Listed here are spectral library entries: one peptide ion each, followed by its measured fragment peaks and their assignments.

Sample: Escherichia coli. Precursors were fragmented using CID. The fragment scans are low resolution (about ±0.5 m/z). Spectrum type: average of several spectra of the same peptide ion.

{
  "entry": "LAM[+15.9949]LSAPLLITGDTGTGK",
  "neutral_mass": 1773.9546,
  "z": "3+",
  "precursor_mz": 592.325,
  "mz": [305.00, 362.30, 369.30, 425.30, 454.10, 463.60, 481.70, 511.90, 520.20, 520.80, 525.30, 538.10, 540.70, 557.00, 561.60, 562.40, 570.80, 571.90, 578.50, 580.40, 581.40, 583.70, 617.10, 635.20, 636.20, 637.30, 638.70, 639.30, 641.20, 647.80, 657.30, 658.00, 661.50, 675.50, 683.80, 695.90, 702.90, 707.60, 708.40, 713.60, 718.00, 724.10, 726.20, 733.40, 736.20, 737.30, 738.10, 746.20, 747.50, 778.50, 781.60, 786.10, 787.00, 789.00, 803.40, 813.30, 814.30, 831.20, 840.40, 849.40, 882.30, 926.80, 927.60, 1039.60],
  "intensity": [4, 7, 4, 14, 5, 15, 5, 5, 38, 8, 10, 4, 6, 10, 12, 7, 100, 18, 10, 18, 9, 7, 8, 65, 15, 4, 79, 37, 12, 5, 14, 9, 42, 5, 11, 4, 11, 8, 5, 11, 11, 13, 5, 7, 47, 10, 11, 5, 6, 5, 6, 5, 10, 6, 6, 11, 7, 6, 6, 12, 4, 18, 9, 4],
  "ann": ["y3", "y4", "", "y9(2+)", "", "b9(2+)", "y10(2+)", "", "b10(2+)", "", "", "", "", "", "", "", "b11(2+)", "", "", "", "", "", "", "y7", "y7+i", "", "", "", "", "", "", "", "", "", "", "", "", "", "", "", "", "", "", "", "y8", "y8+i", "", "", "", "", "", "", "", "", "", "b8", "b8+i", "", "", "y9", "", "", "", "b10"]
}
Conf.: 0.99

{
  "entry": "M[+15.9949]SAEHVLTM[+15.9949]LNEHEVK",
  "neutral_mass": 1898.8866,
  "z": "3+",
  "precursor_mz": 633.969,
  "mz": [417.30, 508.10, 508.40, 512.30, 520.20, 557.90, 558.90, 563.70, 564.30, 569.80, 570.50, 571.30, 572.30, 573.40, 576.20, 579.30, 582.20, 585.00, 585.70, 588.60, 589.50, 591.60, 592.50, 597.60, 598.20, 600.70, 601.30, 602.50, 603.30, 604.10, 606.80, 607.40, 695.20, 731.70, 733.60, 734.30, 748.50, 749.60, 755.50, 756.50, 763.60, 764.50, 772.70, 784.50, 786.70, 789.50, 796.10, 797.10, 798.10, 801.70, 814.10, 819.10, 819.70, 828.10, 829.10, 833.80, 834.50, 845.60, 850.30, 868.50, 869.50, 877.30, 878.00, 882.30],
  "intensity": [18, 18, 18, 15, 14, 16, 20, 14, 17, 19, 16, 31, 14, 16, 15, 43, 17, 14, 23, 16, 17, 41, 13, 30, 28, 25, 31, 22, 48, 20, 100, 74, 12, 12, 32, 16, 36, 13, 46, 18, 15, 12, 20, 17, 12, 12, 32, 13, 31, 16, 13, 15, 15, 70, 22, 47, 14, 20, 12, 43, 17, 48, 29, 23],
  "ann": ["", "", "", "y4", "", "", "y9(2+)", "", "", "", "", "", "", "b10(2+)", "", "", "", "", "", "", "", "", "", "", "", "", "", "", "", "", "", "", "", "", "y12(2+)", "", "", "", "y6", "y6+i", "b13(2+)", "", "", "b7", "", "", "", "", "y13(2+)", "", "", "", "", "b14(2+)", "", "y14(2+)", "", "", "", "y7", "y7+i", "b15(2+) or y15(2+)", "", ""]
}
Conf.: 0.99

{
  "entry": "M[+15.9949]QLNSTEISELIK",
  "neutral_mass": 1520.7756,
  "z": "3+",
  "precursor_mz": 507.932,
  "mz": [305.30, 314.50, 319.40, 323.40, 328.30, 337.30, 346.50, 351.90, 373.50, 389.30, 392.60, 393.40, 394.30, 395.30, 401.80, 407.60, 410.90, 436.30, 443.30, 444.30, 446.80, 448.20, 453.20, 458.00, 459.90, 461.50, 462.30, 463.50, 465.30, 465.90, 467.30, 467.80, 468.70, 474.70, 480.40, 481.40, 484.30, 566.20, 572.20, 583.40, 589.40, 590.30, 591.30, 600.40, 606.00, 631.90, 632.90, 647.10, 655.50, 667.50, 673.40, 674.40, 688.50, 689.60, 691.40, 702.50, 703.50, 704.70, 803.40, 813.50, 820.40, 821.50, 831.50, 832.60],
  "intensity": [6, 13, 9, 16, 18, 28, 9, 23, 8, 7, 13, 10, 6, 7, 47, 7, 10, 7, 14, 6, 7, 9, 6, 7, 6, 6, 6, 6, 6, 10, 28, 8, 7, 13, 8, 14, 6, 10, 13, 8, 100, 37, 6, 9, 6, 34, 12, 7, 7, 9, 20, 10, 53, 6, 11, 88, 26, 6, 8, 6, 62, 15, 57, 20],
  "ann": ["", "", "", "", "", "b6-H2O(2+)", "b6(2+)", "y6(2+)", "", "b3", "", "", "", "", "b7-H2O(2+)", "", "b7(2+)", "", "", "", "", "", "", "", "", "", "", "", "", "", "", "", "", "", "", "", "", "", "", "", "y5", "", "", "", "", "b11(2+)", "", "", "", "", "", "", "", "", "b6", "y6", "y6+i", "", "", "y7-H2O", "b7", "b7+i", "y7", "y7+i"]
}
Conf.: 0.99

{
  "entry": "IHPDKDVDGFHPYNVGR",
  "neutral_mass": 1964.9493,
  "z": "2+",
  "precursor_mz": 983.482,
  "mz": [341.00, 438.50, 445.50, 463.30, 464.40, 555.10, 630.40, 652.40, 670.40, 671.40, 688.40, 705.40, 706.50, 743.70, 752.70, 793.10, 799.40, 805.40, 810.00, 841.10, 842.60, 843.50, 849.40, 850.00, 858.70, 859.40, 874.40, 875.30, 902.60, 918.10, 920.40, 921.40, 926.80, 927.30, 930.80, 957.40, 965.40, 966.00, 1011.40, 1012.50, 1046.50, 1047.60, 1106.50, 1124.70, 1144.90, 1161.40, 1162.50, 1243.60, 1260.50, 1261.50, 1262.60, 1375.50, 1376.50, 1484.60, 1485.90, 1503.80, 1504.60, 1505.00, 1697.70, 1698.80, 1715.80, 1716.90, 1734.80],
  "intensity": [1, 2, 2, 2, 1, 2, 1, 1, 13, 2, 4, 26, 9, 3, 12, 1, 2, 2, 2, 3, 11, 4, 15, 12, 100, 23, 4, 1, 2, 3, 19, 8, 5, 4, 2, 5, 4, 3, 9, 5, 48, 27, 2, 3, 2, 6, 4, 2, 9, 17, 7, 7, 4, 2, 3, 7, 4, 2, 1, 3, 11, 8, 1],
  "ann": ["", "", "", "", "", "", "", "", "", "", "", "y6", "", "", "", "", "", "", "", "", "y7", "y7+i", "y15-H2O(2+)", "", "y15(2+)", "", "", "", "", "y16-H2O(2+)", "b8", "b8+i", "y16(2+)", "", "", "", "", "", "", "", "y9", "y9+i", "b10-H2O", "b10", "", "y10", "y10+i", "", "y11", "b11", "b11+i", "y12", "y12+i", "", "y13-H2O", "", "", "", "", "y15-NH3", "y15", "y15+i", "b15"]
}
Conf.: 0.99